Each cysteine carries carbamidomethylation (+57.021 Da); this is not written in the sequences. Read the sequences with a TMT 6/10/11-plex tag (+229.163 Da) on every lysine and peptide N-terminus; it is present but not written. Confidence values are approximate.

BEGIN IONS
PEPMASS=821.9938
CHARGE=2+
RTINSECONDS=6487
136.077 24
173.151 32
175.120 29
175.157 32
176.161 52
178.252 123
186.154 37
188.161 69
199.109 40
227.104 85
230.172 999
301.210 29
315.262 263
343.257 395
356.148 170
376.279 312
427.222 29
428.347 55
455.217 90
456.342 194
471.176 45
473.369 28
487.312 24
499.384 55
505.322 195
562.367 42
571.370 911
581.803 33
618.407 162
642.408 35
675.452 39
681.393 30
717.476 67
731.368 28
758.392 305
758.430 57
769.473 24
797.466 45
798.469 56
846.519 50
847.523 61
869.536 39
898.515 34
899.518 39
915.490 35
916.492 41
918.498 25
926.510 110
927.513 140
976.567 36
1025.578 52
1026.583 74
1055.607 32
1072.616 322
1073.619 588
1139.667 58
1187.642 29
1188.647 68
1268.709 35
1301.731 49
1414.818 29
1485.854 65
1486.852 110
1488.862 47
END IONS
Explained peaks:
ion	m/z
y1 +K	376.279
y2 +E	505.322
y3 +L	618.407
y4 +V	717.476
y5 +E	846.519
y7 +PE	1072.616
y8 +D	1187.642
b1 +L	343.257
b2 +L	456.342
b3 +D	571.370
b5 +PE	797.466
b6 +E	926.510
b7 +V	1025.578
y2-H2O	487.312
a1	315.262
a2	428.347
a5	769.473
a6	898.515
internal PE-CO	199.109
internal PE	227.104
internal PEE	356.148
internal LDPE	455.217
internal DPEE	471.176
tag ion	230.172
Peptide candidates:
#1 LLDPEEVLEK (secure, 99%)
Theoretical neutral mass: 1641.9595 Da
Precursor mass error: +8.3 ppm
Explained intensity: 63%
Protein's organism: Desulfitobacterium hafniense
Precursor neutral mass: 1641.973 Da
Residues whose order the peaks leave open: P4-E5

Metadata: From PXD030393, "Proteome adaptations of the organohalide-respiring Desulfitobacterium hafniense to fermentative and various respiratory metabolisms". Sample source (organism): Desulfitobacterium hafniense DCB-2. Experimental condition: strain: DCB-2; material: cells; extract: OFF-Gel peptide fraction; fraction: 01. Protease used: trypsin. Spectra were recorded on Orbitrap Fusion Lumos using HCD fragmentation.